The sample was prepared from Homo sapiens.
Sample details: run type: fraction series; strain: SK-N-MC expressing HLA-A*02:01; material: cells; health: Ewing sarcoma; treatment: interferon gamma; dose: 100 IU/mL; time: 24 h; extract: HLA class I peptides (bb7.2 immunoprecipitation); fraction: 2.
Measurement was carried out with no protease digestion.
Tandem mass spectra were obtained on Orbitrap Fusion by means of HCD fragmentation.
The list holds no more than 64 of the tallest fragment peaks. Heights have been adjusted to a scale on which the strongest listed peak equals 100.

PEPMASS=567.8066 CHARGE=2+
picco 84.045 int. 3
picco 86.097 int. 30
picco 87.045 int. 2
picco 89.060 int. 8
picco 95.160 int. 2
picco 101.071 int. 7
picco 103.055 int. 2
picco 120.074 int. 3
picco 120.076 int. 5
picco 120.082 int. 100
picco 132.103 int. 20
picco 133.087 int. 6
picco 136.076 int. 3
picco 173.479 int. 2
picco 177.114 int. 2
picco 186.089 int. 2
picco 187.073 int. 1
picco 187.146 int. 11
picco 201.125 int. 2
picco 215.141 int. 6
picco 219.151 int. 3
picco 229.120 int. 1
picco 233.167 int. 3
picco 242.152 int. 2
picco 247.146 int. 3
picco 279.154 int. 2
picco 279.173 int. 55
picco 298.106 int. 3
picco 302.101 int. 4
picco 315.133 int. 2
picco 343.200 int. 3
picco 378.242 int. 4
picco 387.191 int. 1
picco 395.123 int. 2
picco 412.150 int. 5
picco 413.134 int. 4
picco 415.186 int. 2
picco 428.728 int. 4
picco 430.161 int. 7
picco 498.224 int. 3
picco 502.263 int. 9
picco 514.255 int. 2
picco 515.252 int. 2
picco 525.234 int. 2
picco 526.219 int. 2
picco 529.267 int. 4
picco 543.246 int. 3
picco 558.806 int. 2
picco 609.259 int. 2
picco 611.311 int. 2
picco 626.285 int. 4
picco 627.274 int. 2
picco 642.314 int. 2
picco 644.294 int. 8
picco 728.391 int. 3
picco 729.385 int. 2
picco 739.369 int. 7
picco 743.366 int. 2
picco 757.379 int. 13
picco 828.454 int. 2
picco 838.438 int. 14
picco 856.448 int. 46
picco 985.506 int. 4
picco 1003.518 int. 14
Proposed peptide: TLQGEDIVFL 90%; else GEINTEIVFL 10%
More than one peptide fits the precursor and some of the fragments.
Theoretical neutral mass: 1133.5968 Da | Share of listed intensity explained: 81% | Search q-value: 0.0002 | Order taken from the database: T1-L2, G4-E5
Peak annotations, taking the likeliest candidate:
- y1, 132.103
- y2, 279.173
- y3, 378.242
- b2, 215.141
- b3, 343.200
- b5, 529.267
- b6, 644.294
- b7, 757.379
- b8, 856.448
- b9, 1003.518
- b6-H2O, 626.285
- b6-NH3, 627.274
- b7-H2O, 739.369
- b8-H2O, 838.438
- b9-H2O, 985.506
- a2, 187.146
- a7, 729.385
- a8, 828.454
- precursor-H2O++, 558.806
- int(QG), 186.089
- int(GE), 187.073
- int(DI-CO), 201.125
- int(VF-CO), 219.151
- int(DI), 229.120
- int(LQ), 242.152
- int(VF), 247.146
- int(GED), 302.101
- int(QGE), 315.133
- int(GEDI), 415.186
- int(QGED), 430.161
- imm E-H2O, 84.045
- imm L/I, 86.097
- imm Q, 101.071
- imm F, 120.082